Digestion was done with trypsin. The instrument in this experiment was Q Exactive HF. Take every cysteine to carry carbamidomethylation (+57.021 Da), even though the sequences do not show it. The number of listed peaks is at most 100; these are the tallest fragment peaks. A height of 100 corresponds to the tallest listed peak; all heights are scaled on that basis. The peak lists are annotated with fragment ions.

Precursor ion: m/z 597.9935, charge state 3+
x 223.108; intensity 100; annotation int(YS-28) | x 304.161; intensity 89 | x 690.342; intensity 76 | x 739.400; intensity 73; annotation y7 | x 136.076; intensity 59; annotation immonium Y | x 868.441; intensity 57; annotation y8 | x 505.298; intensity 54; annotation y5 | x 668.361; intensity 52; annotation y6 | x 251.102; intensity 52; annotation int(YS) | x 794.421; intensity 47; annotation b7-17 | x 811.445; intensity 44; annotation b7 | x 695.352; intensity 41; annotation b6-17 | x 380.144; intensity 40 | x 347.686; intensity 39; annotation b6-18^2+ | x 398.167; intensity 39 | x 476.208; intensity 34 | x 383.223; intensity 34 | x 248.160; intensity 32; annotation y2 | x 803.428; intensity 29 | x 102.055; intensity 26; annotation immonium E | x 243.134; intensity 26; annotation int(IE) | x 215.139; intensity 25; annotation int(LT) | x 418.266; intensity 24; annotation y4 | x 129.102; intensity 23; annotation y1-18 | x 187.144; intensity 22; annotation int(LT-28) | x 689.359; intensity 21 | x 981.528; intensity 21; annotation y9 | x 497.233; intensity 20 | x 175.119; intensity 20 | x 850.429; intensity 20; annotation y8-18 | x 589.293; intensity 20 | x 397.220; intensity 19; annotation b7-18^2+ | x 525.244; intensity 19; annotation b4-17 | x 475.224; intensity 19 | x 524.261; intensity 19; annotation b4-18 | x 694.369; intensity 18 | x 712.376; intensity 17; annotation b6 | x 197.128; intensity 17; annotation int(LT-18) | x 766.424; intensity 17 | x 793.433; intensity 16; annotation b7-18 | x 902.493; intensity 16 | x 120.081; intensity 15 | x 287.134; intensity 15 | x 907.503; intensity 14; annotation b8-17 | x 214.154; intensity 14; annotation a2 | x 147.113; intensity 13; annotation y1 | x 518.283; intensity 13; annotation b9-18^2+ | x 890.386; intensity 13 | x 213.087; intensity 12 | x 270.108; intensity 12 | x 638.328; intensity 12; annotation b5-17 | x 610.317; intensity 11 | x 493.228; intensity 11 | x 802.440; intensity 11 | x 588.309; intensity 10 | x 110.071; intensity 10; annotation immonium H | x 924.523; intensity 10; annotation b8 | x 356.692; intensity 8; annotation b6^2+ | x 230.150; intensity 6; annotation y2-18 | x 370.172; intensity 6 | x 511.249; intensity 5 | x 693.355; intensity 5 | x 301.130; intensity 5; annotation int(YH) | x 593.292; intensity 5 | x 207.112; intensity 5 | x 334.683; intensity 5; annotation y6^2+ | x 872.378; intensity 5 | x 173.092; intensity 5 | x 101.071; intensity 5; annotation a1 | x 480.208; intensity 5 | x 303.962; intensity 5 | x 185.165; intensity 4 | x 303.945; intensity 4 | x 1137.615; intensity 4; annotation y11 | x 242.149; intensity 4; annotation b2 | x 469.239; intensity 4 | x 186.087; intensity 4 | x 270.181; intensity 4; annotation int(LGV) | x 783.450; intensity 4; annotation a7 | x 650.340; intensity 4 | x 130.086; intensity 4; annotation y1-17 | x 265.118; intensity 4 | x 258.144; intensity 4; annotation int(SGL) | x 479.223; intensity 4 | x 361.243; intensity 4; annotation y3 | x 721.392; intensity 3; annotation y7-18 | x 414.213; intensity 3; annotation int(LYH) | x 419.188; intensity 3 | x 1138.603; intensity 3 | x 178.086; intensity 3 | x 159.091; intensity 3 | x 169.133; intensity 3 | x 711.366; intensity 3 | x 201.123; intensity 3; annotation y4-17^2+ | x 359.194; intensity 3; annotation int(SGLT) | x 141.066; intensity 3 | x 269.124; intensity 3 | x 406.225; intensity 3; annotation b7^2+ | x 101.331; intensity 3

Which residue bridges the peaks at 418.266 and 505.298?
The gap comes to 87.032. The residue that fits is serine (S), residue mass 87.032.

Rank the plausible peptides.
QLYHLGVIEAYSGLTK
Estimated probability: 99%